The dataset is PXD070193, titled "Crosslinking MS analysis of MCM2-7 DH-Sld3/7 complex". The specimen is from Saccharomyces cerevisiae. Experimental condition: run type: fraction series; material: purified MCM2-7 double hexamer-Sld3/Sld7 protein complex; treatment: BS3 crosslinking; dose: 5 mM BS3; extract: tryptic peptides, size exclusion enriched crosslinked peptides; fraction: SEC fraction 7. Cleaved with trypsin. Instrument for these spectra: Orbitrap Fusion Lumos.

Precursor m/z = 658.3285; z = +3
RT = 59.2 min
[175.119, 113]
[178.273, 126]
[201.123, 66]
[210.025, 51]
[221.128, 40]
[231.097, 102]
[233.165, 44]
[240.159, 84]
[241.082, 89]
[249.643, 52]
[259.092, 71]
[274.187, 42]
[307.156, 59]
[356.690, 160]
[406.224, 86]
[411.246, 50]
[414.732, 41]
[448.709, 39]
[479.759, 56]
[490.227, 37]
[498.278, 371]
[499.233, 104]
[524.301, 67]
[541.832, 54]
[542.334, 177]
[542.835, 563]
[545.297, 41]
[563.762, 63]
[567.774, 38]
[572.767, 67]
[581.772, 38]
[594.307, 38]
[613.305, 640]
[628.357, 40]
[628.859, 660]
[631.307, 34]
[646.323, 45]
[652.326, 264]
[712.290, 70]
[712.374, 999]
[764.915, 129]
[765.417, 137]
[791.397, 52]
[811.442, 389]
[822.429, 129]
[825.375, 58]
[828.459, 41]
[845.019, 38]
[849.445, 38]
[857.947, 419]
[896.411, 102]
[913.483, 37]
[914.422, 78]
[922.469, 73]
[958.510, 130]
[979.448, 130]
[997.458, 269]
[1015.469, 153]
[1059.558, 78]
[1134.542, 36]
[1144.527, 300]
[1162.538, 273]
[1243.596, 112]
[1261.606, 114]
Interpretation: EEADERLATFVVDSHVR
Probability correct: 0.99
Other contenders: none found
PTMs: none | Molecular formula: C84H133N25O30 | Monoisotopic mass: 1971.9650 Da | Error: -0.7 ppm | Intensity explained: 71% | Cleavages seen: 13 of 16 | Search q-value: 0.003 | Termini: one end was not made by the enzyme
Ion assignments:
- y1+, 175.119
- a2+, 231.097
- b2-H2O+, 241.082
- y4++, 249.643
- b2+, 259.092
- y2+, 274.187
- y5++, 307.156
- y6++, 356.690
- y7++, 406.224
- y3+, 411.246
- b8-H2O++, 448.709
- y8++, 479.759
- y4+, 498.278
- b9-H2O++, 499.233
- b10-H2O++, 572.767
- b10++, 581.772
- y5+, 613.305
- b11++, 631.307
- parent-H2O+++, 652.326
- b6-H2O+, 712.290
- y6+, 712.374
- y13++, 764.915
- y13++ M+1, 765.417
- y7+, 811.442
- y14++, 822.429
- b7-H2O+, 825.375
- y15++, 857.947
- b8-H2O+, 896.411
- b8+, 914.422
- y16++, 922.469
- y8+, 958.510
- b9-H2O+, 997.458
- b9+, 1015.469
- y9+, 1059.558
- a10+, 1134.542
- b10-H2O+, 1144.527
- b10+, 1162.538
- b11-H2O+, 1243.596
- b11+, 1261.606